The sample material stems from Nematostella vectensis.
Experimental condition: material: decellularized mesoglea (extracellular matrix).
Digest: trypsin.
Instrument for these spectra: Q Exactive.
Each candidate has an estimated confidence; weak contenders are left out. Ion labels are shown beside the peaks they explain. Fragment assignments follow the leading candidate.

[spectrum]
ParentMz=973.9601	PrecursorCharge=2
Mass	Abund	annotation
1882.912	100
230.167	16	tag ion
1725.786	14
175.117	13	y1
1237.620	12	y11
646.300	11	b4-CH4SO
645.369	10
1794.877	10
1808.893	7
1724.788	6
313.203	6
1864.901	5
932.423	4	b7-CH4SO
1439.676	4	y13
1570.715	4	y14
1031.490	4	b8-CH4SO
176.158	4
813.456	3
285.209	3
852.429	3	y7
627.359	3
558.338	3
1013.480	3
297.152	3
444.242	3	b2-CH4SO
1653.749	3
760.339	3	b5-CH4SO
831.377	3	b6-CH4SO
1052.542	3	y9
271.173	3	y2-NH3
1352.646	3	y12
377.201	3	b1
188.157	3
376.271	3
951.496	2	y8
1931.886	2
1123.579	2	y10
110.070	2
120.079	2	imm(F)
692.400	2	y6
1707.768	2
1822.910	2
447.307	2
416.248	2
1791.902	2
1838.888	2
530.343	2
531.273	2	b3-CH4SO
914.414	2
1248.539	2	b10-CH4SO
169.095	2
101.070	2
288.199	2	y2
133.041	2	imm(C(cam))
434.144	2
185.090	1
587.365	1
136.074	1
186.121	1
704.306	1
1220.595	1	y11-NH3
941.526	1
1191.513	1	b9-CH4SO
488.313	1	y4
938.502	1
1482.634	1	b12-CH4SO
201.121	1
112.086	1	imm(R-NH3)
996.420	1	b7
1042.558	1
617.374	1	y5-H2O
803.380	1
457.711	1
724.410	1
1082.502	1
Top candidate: [TMT6plex]-M[Oxidation]MSDNATVC[Carbamidomethyl]GFSILR, very likely
Mods: a TMT 6/10/11-plex tag on the N-terminus, oxidation on M1 and carbamidomethylation on C9
Molecular formula: C78[13C]4H136N21[15N]O26S3
Monoisotopic mass: 1945.9263 Da
Share of listed intensity explained: 33%
Bonds covered: 12 of 14
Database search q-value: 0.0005
Taxon: Nematostella vectensis
Measured neutral mass: 1945.906 Da